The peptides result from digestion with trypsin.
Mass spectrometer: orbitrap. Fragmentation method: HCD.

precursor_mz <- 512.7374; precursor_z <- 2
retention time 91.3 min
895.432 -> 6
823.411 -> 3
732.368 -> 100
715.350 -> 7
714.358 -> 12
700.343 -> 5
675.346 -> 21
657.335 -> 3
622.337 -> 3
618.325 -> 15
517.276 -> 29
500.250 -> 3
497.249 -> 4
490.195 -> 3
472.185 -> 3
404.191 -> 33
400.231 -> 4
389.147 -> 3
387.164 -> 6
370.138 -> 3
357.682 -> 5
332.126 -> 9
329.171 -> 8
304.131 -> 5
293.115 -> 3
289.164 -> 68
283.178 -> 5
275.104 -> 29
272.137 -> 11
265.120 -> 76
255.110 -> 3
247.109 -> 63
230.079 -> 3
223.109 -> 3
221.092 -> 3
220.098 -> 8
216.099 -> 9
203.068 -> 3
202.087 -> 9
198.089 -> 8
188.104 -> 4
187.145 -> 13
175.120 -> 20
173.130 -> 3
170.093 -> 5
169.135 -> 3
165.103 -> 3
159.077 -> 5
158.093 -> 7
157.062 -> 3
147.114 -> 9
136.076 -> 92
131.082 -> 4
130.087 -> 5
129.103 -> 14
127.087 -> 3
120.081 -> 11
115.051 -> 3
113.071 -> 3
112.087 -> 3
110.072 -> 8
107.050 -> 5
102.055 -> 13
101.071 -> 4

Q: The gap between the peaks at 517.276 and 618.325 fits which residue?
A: The step is 101.049; threonine (T) has residue mass 101.048 and matches it.

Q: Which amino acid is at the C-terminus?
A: R (arginine).

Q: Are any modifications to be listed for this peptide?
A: Modifications to report: none.

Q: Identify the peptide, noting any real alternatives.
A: EYGGTLDNR, 99%

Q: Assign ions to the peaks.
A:
mz,ion
732.368,y7
136.076,imm(Y)
265.120,a2
289.164,y2
404.191,y3
275.104,b2-H2O
517.276,y4
675.346,y6
175.120,y1
618.325,y5
102.055,a1
714.358,y7-H2O
272.137,y2-NH3
216.099,int GGT
332.126,b3-H2O
329.171,y6-H2O²⁺
198.089,int GGT-H2O
158.093,y1-NH3
895.432,y8
387.164,y3-NH3
159.077,int GT
357.682,y7-H2O²⁺
131.082,int GT-CO
293.115,b2
112.087,imm(R-NH3)
490.195,b5-H2O
500.250,y4-NH3
221.092,int YG
657.335,y6-H2O
230.079,int DN
115.051,int GG
389.147,b4-H2O

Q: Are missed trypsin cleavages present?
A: It has none.

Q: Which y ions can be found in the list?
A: y1, y2, y3, y4, y5, y6, y7 and y8.

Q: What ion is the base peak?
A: Peak m/z 732.368 -> y7: the last 7 residues (GGTLDNR), charge 1+.

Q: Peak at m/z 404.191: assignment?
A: m/z 404.191, ion y3, the last 3 residues (DNR), charge 1+.